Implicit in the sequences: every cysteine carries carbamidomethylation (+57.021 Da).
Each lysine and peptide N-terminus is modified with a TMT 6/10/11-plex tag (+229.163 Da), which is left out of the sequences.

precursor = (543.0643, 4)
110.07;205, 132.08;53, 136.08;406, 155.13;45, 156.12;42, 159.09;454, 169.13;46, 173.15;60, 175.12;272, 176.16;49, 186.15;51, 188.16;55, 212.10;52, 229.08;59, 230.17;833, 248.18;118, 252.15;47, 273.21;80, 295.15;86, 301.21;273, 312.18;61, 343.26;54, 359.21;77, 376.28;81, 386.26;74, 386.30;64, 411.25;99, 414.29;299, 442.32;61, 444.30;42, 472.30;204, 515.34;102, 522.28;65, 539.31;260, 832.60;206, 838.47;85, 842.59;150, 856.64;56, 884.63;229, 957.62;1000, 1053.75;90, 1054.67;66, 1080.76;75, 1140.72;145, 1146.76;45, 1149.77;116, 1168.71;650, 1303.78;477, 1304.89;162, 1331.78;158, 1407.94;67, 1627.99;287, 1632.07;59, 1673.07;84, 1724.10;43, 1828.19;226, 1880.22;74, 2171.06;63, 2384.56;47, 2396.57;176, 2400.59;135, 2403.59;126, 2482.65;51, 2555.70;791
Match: AIAKDPNYWIQVHR
How sure: confident
Modifications: only the fixed ones; Chemical formula: C95[13C]8H159N25[15N]2O24; Explained intensity: 58%; Bond coverage: 11 of 13; Source protein: Partitioning defective 3 homolog (PARD3, Q8TEW0); Organism: Homo sapiens; Measured neutral mass: 2168.228 Da; Residues whose order the peaks leave open: A3-K4, W9-I10
Peak assignments:
110.07 Imm-H
136.08 Imm-Y
159.09 Imm-W
175.12 y1
212.10 internal PN
230.17 intact tag
273.21 a1
295.15 y2-NH3
301.21 b1
312.18 y2
386.30 a2
411.25 y3
414.29 b2
522.28 y4-NH3
539.31 y4
838.47 y6
842.59 b4
957.62 b5
1054.67 b6
1140.72 a7
1168.71 b7
1303.78 a8
1331.78 b8

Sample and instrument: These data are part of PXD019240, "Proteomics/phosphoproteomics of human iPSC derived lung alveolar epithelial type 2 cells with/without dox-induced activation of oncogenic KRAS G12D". Organism: Homo sapiens. The sample: strain: iPSC line with NKX2-1 GFP and SFTPC tdTomato reporters; material: iPSC-derived alveolar epithelial type 2 cells; genotype: doxycycline-inducible KRAS G12D in AAVS1; extract: whole proteome; tmt mix: doxycycline vs vehicle. Proteolysis: trypsin. Tandem mass spectra were obtained on Q Exactive HF-X. Where isotope peaks gave a fragment's charge, it was converted to its singly charged m/z.